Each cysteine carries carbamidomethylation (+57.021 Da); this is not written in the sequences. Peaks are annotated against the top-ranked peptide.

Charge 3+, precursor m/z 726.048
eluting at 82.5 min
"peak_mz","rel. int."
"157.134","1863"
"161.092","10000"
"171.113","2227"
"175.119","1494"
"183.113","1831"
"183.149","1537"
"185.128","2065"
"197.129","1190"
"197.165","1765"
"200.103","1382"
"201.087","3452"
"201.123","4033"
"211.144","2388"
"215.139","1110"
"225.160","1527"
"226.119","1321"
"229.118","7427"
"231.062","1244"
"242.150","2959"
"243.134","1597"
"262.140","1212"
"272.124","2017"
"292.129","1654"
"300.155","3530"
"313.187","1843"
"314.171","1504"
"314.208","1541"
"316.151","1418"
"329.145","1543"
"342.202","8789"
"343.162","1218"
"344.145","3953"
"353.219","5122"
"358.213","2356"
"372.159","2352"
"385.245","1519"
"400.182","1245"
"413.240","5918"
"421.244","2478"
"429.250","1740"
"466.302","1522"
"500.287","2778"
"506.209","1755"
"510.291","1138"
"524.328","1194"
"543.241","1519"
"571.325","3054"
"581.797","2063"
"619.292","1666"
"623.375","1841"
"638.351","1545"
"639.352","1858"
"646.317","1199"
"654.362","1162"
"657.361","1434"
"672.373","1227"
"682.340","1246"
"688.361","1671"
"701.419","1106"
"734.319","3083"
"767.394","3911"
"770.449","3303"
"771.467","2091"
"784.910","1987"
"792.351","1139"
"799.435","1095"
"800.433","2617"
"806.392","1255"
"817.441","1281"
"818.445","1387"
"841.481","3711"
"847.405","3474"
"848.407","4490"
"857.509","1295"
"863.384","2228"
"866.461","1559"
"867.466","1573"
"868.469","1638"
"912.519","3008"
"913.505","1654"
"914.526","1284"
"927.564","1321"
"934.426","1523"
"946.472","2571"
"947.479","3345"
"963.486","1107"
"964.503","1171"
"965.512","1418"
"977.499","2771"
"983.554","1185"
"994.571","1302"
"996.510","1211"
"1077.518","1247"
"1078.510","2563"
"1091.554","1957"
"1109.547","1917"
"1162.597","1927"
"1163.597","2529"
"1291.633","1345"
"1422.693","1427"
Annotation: 161.09 y2; 229.12 b2; 342.20 b3; 413.24 b4; 510.29 b5; 623.38 b6; 770.45 b7; 841.48 b8; 912.52 b9; 983.55 b10; 313.19 y4-H2O; 946.47 y10-H2O; 201.12 a2; 314.21 a3; 385.25 a4; 200.10 internal AAG; 242.15 internal AGL; 272.12 internal AEA; 300.16 internal DLA; 329.15 internal QAE; 343.16 internal AEAA; 358.21 internal PLF; 400.18 internal QAEA; 429.25 internal APLF; 500.29 internal PLFAA; 571.33 internal PLFAAA
Interpretation: LDLAPLFAAATQYQAEAAGLAA
Probability: 90%
Modifications: none
Monoisotopic mass: 2175.1212 Da
Matched intensity: 37%
Bond coverage: 10 of 21
Organism: Cupriavidus necator
Neutral mass: 2175.122 Da
Residues whose order the peaks leave open: L1-D2, T11-L20

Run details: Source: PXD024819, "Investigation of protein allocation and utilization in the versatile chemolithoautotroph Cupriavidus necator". Organism: Cupriavidus necator H16. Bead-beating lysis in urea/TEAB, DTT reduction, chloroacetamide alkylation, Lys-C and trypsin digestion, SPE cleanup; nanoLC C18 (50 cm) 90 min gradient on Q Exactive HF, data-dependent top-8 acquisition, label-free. The sample: strain: H16 (DSM 428); genome: GCA_000009285.2; material: whole cells; setting: chemostat steady state; medium: minimal medium, ammonium limitation (fructose carbon source); dilution rate: 0.20 per hour. Digestion enzyme: trypsin. The measurements used Q Exactive HF as the mass spectrometer and HCD for fragmentation.